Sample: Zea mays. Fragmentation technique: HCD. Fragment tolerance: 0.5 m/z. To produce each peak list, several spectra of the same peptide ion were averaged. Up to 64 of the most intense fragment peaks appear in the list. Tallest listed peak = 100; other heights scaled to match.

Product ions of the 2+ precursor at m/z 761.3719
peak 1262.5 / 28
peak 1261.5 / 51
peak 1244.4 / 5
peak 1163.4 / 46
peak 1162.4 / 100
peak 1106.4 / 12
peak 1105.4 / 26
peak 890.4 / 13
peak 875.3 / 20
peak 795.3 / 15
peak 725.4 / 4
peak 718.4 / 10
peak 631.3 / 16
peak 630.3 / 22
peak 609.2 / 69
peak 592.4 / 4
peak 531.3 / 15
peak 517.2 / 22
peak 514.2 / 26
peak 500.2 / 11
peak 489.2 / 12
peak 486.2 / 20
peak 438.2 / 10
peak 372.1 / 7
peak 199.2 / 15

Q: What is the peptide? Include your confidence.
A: IFVGNVPADMSSER (very strong)

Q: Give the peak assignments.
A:
m/z 609.2: y5+
m/z 795.3: y7+
m/z 1105.4: y10+
m/z 1162.4: y11+
m/z 1261.5: y12+
m/z 531.3: b5+
m/z 630.3: b6+
m/z 592.4: y5-NH3+
m/z 875.3: y8-NH3+
m/z 1244.4: y12-NH3+
m/z 514.2: b5-NH3+
m/z 1106.4: y10+ 13C
m/z 1163.4: y11+ 13C
m/z 1262.5: y12+ 13C

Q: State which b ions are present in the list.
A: b5 and b6.

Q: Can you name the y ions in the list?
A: y5, y7, y10, y11 and y12.